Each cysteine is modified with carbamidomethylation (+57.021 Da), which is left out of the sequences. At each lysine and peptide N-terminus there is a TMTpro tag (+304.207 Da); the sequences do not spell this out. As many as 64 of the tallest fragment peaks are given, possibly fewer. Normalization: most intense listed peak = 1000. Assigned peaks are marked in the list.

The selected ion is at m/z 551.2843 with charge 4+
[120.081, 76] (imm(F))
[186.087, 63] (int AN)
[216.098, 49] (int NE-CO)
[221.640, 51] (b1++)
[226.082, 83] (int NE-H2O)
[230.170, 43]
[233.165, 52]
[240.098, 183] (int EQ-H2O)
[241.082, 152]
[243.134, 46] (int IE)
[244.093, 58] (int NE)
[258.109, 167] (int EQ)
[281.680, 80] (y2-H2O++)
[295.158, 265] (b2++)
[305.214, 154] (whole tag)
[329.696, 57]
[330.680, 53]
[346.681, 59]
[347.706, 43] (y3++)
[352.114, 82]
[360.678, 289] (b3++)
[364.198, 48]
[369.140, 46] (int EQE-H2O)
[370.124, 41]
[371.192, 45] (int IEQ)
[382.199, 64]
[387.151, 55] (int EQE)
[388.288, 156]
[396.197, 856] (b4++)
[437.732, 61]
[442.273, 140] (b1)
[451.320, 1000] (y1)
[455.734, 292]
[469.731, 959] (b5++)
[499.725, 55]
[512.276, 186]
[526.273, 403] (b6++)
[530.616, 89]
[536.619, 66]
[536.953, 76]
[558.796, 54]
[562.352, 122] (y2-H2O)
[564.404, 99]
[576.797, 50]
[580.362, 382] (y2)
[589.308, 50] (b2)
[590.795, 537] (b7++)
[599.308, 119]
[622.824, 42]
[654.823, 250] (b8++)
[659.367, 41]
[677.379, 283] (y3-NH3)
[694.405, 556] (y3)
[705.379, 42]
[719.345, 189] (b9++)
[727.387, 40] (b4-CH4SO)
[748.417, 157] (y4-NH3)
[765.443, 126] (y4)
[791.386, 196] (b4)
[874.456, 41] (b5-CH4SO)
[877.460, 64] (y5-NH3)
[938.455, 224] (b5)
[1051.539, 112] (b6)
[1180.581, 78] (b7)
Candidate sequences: {"HM(+15.99)MAFIEQEANEK": 0.98}
Molecular formula: C83[13C]14H154N20[15N]4O29S2
Calculated mass: 2201.1106 Da
Mass error: -1.1 ppm
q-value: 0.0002
Neutral mass: 2201.108 Da
Stretches of unproven order: none

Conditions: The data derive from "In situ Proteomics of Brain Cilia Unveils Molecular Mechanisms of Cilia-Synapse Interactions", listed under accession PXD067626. The sample was prepared from Mus musculus. Proximity biotinylation with an Arl13b-TurboID knock-in mouse was used to map the proteome of primary cilia in brain and compare it with kidney cilia. Streptavidin-enriched biotinylated proteins from TurboID and control tissues were quantified by multiplexed TMTpro proteomics after high-pH fractionation. Sample details: extract: streptavidin-enriched biotinylated proteins; fraction: fraction 5. Enzymatic digestion was performed using trypsin. Fragmentation: HCD.